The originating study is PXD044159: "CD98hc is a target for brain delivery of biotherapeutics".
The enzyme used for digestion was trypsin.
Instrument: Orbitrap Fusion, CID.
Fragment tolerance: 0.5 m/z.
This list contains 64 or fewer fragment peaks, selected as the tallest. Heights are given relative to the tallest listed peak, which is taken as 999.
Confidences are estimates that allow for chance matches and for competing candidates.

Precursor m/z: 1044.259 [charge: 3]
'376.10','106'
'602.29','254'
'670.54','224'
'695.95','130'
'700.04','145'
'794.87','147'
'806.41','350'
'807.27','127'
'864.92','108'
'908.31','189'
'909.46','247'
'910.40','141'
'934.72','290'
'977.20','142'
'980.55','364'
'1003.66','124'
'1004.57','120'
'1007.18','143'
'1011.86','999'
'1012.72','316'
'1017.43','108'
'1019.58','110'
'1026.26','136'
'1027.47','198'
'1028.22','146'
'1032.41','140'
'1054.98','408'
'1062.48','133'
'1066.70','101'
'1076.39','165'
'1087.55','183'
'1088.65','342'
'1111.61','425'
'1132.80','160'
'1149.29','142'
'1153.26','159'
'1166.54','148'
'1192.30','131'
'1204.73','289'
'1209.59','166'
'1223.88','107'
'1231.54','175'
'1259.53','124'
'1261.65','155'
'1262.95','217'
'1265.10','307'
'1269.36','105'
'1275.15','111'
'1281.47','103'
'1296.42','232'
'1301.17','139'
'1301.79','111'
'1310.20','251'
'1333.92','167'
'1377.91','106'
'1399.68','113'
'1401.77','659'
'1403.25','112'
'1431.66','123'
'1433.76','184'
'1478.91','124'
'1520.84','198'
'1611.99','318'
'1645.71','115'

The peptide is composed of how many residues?
It has 23 residues.

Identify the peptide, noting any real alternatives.
#1 [TMT6plex]-VPLPSADAPNQAEPDVLVEK[TMT6plex]PEK[TMT6plex]: confident

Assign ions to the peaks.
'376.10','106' unassigned
'602.29','254' y3
'670.54','224' unassigned
'695.95','130' b12^2+
'700.04','145' unassigned
'794.87','147' unassigned
'806.41','350' y10^2+
'807.27','127' unassigned
'864.92','108' y20^3+
'908.31','189' unassigned
'909.46','247' b7
'910.40','141' b7 iso1
'934.72','290' unassigned
'977.20','142' unassigned
'980.55','364' b8
'1003.66','124' unassigned
'1004.57','120' unassigned
'1007.18','143' unassigned
'1011.86','999' unassigned
'1012.72','316' unassigned
'1017.43','108' unassigned
'1019.58','110' unassigned
'1026.26','136' unassigned
'1027.47','198' y14^2+
'1028.22','146' unassigned
'1032.41','140' unassigned
'1054.98','408' unassigned
'1062.48','133' unassigned
'1066.70','101' unassigned
'1076.39','165' y15^2+
'1087.55','183' unassigned
'1088.65','342' y5
'1111.61','425' y16^2+
'1132.80','160' unassigned
'1149.29','142' unassigned
'1153.26','159' unassigned
'1166.54','148' unassigned
'1192.30','131' unassigned
'1204.73','289' y18^2+
'1209.59','166' unassigned
'1223.88','107' unassigned
'1231.54','175' unassigned
'1259.53','124' unassigned
'1261.65','155' unassigned
'1262.95','217' unassigned
'1265.10','307' b20^2+
'1269.36','105' unassigned
'1275.15','111' unassigned
'1281.47','103' unassigned
'1296.42','232' unassigned
'1301.17','139' unassigned
'1301.79','111' unassigned
'1310.20','251' unassigned
'1333.92','167' unassigned
'1377.91','106' unassigned
'1399.68','113' unassigned
'1401.77','659' y22^2+
'1403.25','112' unassigned
'1431.66','123' unassigned
'1433.76','184' unassigned
'1478.91','124' unassigned
'1520.84','198' unassigned
'1611.99','318' y10
'1645.71','115' unassigned

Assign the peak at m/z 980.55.
It is b8 at m/z 980.55: the first 8 residues (VPLPSADA), charge 1+.

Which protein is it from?
PDZ domain-containing protein 8 (PDZD8, Q8NEN9), residues 599 to 621.

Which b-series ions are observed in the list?
b7, b8, b12 and b20.